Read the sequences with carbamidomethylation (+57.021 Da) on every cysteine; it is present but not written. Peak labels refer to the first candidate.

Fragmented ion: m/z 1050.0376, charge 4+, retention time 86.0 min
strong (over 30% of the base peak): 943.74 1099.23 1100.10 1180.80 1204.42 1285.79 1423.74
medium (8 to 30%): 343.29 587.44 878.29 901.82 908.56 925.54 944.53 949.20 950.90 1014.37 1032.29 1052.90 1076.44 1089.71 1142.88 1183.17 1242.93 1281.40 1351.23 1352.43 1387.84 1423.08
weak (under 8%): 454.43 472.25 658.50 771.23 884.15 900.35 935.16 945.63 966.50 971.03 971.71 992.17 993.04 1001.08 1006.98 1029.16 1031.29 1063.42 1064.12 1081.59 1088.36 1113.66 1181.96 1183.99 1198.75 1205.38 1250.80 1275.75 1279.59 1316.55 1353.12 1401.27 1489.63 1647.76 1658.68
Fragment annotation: b18 2+ (1052.90), b35 3+ (1351.23)
Assignment: IMHYFPDYNGYSVIFVTGSVPYILIKEDDSTPKIFK (tentative)
Observed mass: 4196.121 Da

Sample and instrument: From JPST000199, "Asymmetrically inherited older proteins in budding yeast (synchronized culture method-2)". The analysed material came from Saccharomyces cerevisiae. Sample details: run type: fraction series; material: daughter cells; time: one synchronized cell cycle from virgin G1 cells; fraction: 2. Protease used: trypsin. MS/MS acquired on LTQ Orbitrap. Fragment masses are of low resolution, good to about 0.5 m/z.